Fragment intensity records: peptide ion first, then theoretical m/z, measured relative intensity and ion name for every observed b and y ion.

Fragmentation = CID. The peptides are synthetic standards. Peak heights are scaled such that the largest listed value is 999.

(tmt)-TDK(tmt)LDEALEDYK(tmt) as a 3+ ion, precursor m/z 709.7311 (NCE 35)
331.2179,10[b(1)] 376.2757,60[y(1)] 402.2550,30[b(3)^2] 446.2448,120[b(2)] 458.7970,20[b(4)^2] 516.3105,999[b(5)^2] 539.3391,350[y(2)] 580.8318,220[b(6)^2]
616.3503,180[b(7)^2] 654.3660,140[y(3)] 672.8924,240[b(8)^2] 737.4137,180[b(9)^2] 783.4086,140[y(4)] 794.9272,390[b(10)^2] 841.4743,230[y(10)^2] 876.4588,70[b(11)^2]
896.4927,60[y(5)] 898.9877,60[y(11)^2] 967.5298,70[y(6)] 1031.6138,20[b(5)] 1096.5724,220[y(7)] 1588.8470,10[b(10)]

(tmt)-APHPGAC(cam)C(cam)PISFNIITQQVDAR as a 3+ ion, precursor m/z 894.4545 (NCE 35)
268.1631,18[b(3)^2] 301.2073,182[b(1)] 345.2003,36[b(5)^2] 358.6879,36[y(6)^2] 361.1830,54[y(3)] 380.7188,36[b(6)^2] 398.2601,36[b(2)] 409.2118,18[y(7)^2]
460.2514,73[y(4)] 460.7341,91[b(7)^2] 465.7538,18[y(8)^2] 522.2958,36[y(9)^2] 535.3190,472[b(3)] 540.7495,182[b(8)^2] 588.3100,182[y(5)] 632.3718,272[b(4)]
645.8179,54[b(10)^2] 652.8515,54[y(11)^2] 689.3932,200[b(5)] 696.3675,73[y(12)^2] 716.3686,109[y(6)] 752.9095,91[y(13)^2] 760.4304,109[b(6)] 762.8681,164[b(12)^2]
801.4359,291[y(14)^2] 817.4163,581[y(7)] 819.8895,490[b(13)^2] 876.4316,999[b(14)^2] 881.4512,54[y(15)^2] 920.4610,91[b(7)] 930.5003,472[y(8)] 932.9736,454[b(15)^2]
983.4974,182[b(16)^2] 996.9851,73[y(17)^2] 1025.4958,91[y(18)^2] 1043.5844,200[y(9)] 1047.5267,182[b(17)^2] 1074.0222,618[y(19)^2] 1080.4916,164[b(8)] 1111.5560,164[b(18)^2]
1142.5518,91[y(20)^2] 1157.6273,218[y(10)] 1161.0902,254[b(19)^2] 1177.5444,91[b(9)] 1191.0781,236[y(21)^2] 1218.6038,472[b(20)^2] 1254.1223,182[b(21)^2] 1290.6284,54[b(10)]
1304.6957,127[y(11)] 1377.6605,36[b(11)] 1391.7278,182[y(12)] 1524.7289,18[b(12)] 1601.8646,145[y(14)] 1761.8953,18[y(15)] 1921.9259,18[y(16)]

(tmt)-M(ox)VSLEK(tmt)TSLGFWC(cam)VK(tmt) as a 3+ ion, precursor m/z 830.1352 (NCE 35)
376.2757,666[y(1)] 635.3748,666[y(3)] 732.4308,666[b(9)^2] 821.4541,666[y(4)] 842.4865,666[y(10)^2] 1007.0658,666[y(13)^2] 1025.5439,999[y(6)] 1056.6000,666[y(14)^2]

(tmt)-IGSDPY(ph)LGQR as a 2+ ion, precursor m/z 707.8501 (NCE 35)
303.1775,10[y(2)] 343.2543,40[b(1)] 360.1990,20[y(3)] 400.2757,20[b(2)] 473.2831,10[y(4)] 487.3078,20[b(3)] 602.3347,999[b(4)] 699.3875,100[b(5)]
716.3127,20[y(5)] 813.3655,979[y(6)] 928.3924,10[y(7)] 942.4171,20[b(6)] 1055.5012,20[b(7)] 1072.4459,60[y(9)] 1112.5227,10[b(8)] 1240.5812,30[b(9)]

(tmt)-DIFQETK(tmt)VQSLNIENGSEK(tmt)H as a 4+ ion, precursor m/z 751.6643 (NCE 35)
257.1710,20[y(2)^2] 345.1971,60[b(1)] 365.2083,30[y(4)^2] 381.5383,20[y(8)^3] 393.7190,60[y(5)^2] 450.7405,110[y(6)^2] 457.2473,20[y(10)^3] 458.2812,70[b(2)]
513.3347,120[y(2)] 515.2618,20[y(7)^2] 528.9442,10[y(12)^3] 561.9670,140[y(13)^3] 571.8038,30[y(8)^2] 605.3496,80[b(3)] 628.8253,50[y(9)^2] 642.3773,110[y(3)]
660.8818,509[b(7)^2] 685.3673,20[y(10)^2] 710.4160,400[b(8)^2] 714.7355,80[y(15)^3] 728.8833,100[y(11)^2] 729.4092,140[y(4)] 733.4082,130[b(4)] 774.4453,390[b(9)^2]
786.4307,150[y(5)] 792.9126,10[y(12)^2] 800.4359,20[y(17)^3] 817.9614,150[b(10)^2] 842.4468,140[y(13)^2] 849.4587,40[y(18)^3] 862.4508,110[b(5)] 874.5034,280[b(11)^2]
887.1534,50[y(19)^3] 900.4736,230[y(6)] 931.5248,789[b(12)^2] 950.1935,999[b(19)^3] 963.4985,20[b(6)] 988.0668,150[b(13)^2] 1021.0757,20[y(14)^2] 1029.5162,130[y(7)]
1052.5881,350[b(14)^2] 1109.6096,100[b(15)^2] 1138.1204,40[b(16)^2] 1142.6003,20[y(8)] 1181.6364,20[b(17)^2] 1246.1577,50[b(18)^2] 1256.6432,30[y(9)] 1320.7563,10[b(7)]
1419.8248,10[b(8)]

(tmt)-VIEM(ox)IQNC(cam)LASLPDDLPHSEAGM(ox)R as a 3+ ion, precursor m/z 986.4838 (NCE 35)
329.2386,28[b(1)] 379.1758,14[y(3)] 442.3227,97[b(2)] 450.7032,97[y(8)^2] 564.7587,55[y(10)^2] 571.3653,14[b(3)] 579.2555,42[y(5)] 622.2722,14[y(11)^2]
666.2875,83[y(6)] 718.4007,166[b(4)] 803.3464,69[y(7)] 806.3752,42[y(15)^2] 831.4847,208[b(5)] 862.9172,55[y(16)^2] 900.3992,472[y(8)] 942.9326,111[y(17)^2]
959.5433,486[b(6)] 999.9540,28[y(18)^2] 1013.4833,97[y(9)] 1063.9833,42[y(19)^2] 1073.5863,125[b(7)] 1128.5103,69[y(10)] 1190.0979,42[b(19)^2] 1194.0431,28[y(21)^2]
1233.6169,83[b(8)] 1243.5372,55[y(11)] 1258.5643,69[y(22)^2] 1290.1378,14[b(21)^2] 1315.1063,28[y(23)^2] 1318.6486,28[b(22)^2] 1340.5900,999[y(12)] 1346.7009,69[b(9)]
1392.1663,55[b(23)^2] 1417.7380,125[b(10)] 1453.6740,69[y(13)] 1504.7701,69[b(11)] 1540.7061,97[y(14)] 1611.7432,55[y(15)] 1617.8541,111[b(12)] 1724.8273,14[y(16)]
1829.9338,28[b(14)] 1944.9608,55[b(15)]

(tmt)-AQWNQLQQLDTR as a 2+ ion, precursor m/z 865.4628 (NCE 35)
276.1666,572[y(2)] 301.2073,104[b(1)] 391.1936,42[y(3)] 429.2659,229[b(2)] 504.2776,31[y(4)] 558.2938,10[y(9)^2] 615.3452,146[b(3)] 632.3362,104[y(5)]
729.3881,146[b(4)] 760.3948,104[y(6)] 857.4467,375[b(5)] 873.4789,83[y(7)] 970.5308,229[b(6)] 1001.5374,73[y(8)] 1098.5894,208[b(7)] 1115.5803,187[y(9)]
1226.6479,125[b(8)] 1301.6597,156[y(10)] 1339.7321,94[b(9)] 1429.7183,114[y(11)] 1454.7589,999[b(10)] 1555.8066,52[b(11)]

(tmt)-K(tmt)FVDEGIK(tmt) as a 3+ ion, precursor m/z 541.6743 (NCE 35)
294.2177,40[b(1)^2] 367.7519,90[b(2)^2] 376.2757,140[y(1)] 417.2861,130[b(3)^2] 474.7996,999[b(4)^2] 489.3598,40[y(2)] 546.3813,50[y(3)] 567.8316,90[b(6)^2]
587.4281,10[b(1)] 624.3737,80[b(7)^2] 675.4238,320[y(4)] 734.4965,450[b(2)] 790.4508,110[y(5)] 889.5192,20[y(6)] 948.5919,30[b(4)] 1036.5876,20[y(7)]
1247.7400,10[b(7)]

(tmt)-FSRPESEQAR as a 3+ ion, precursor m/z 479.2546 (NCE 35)
175.1190,204[y(1)] 246.1561,41[y(2)] 252.1323,10[y(4)^2] 295.6483,51[y(5)^2] 310.6895,571[b(3)^2] 359.2159,51[b(4)^2] 360.1696,10[y(6)^2] 374.2146,296[y(3)]
377.2386,133[b(1)] 408.6960,245[y(7)^2] 423.7372,377[b(5)^2] 464.2707,306[b(2)] 467.2532,184[b(6)^2] 486.7465,20[y(8)^2] 503.2572,122[y(4)] 530.2625,184[y(9)^2]
531.7745,377[b(7)^2] 590.2892,479[y(5)] 595.8038,510[b(8)^2] 620.3718,51[b(3)] 631.3223,999[b(9)^2] 719.3318,71[y(6)] 816.3846,306[y(7)]

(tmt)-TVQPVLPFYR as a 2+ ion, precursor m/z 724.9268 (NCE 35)
331.2179,250[b(1)] 338.1823,20[y(2)] 430.2863,320[b(2)] 485.2507,20[y(3)] 558.3448,699[b(3)] 559.8215,100[y(9)^2] 582.3035,280[y(4)] 655.3976,30[b(4)]
695.3875,110[y(5)] 754.4661,280[b(5)] 794.4559,40[y(6)] 867.5501,599[b(6)] 891.5087,999[y(7)] 1019.5673,370[y(8)] 1111.6713,70[b(8)] 1118.6357,320[y(9)]
1274.7346,90[b(9)]

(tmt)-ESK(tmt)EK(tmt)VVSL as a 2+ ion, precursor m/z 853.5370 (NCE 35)
359.2128,40[b(1)] 446.2448,10[b(2)] 466.7763,20[b(4)^2] 630.9182,80[y(7)^2] 645.4053,280[b(5)^2] 674.4342,300[y(8)^2] 694.9395,769[b(6)^2] 744.4736,999[b(7)^2]
774.5287,380[y(5)] 787.9897,280[b(8)^2] 803.5027,40[b(3)] 903.5712,40[y(6)] 932.5453,130[b(4)] 1260.8291,20[y(7)] 1347.8612,60[y(8)]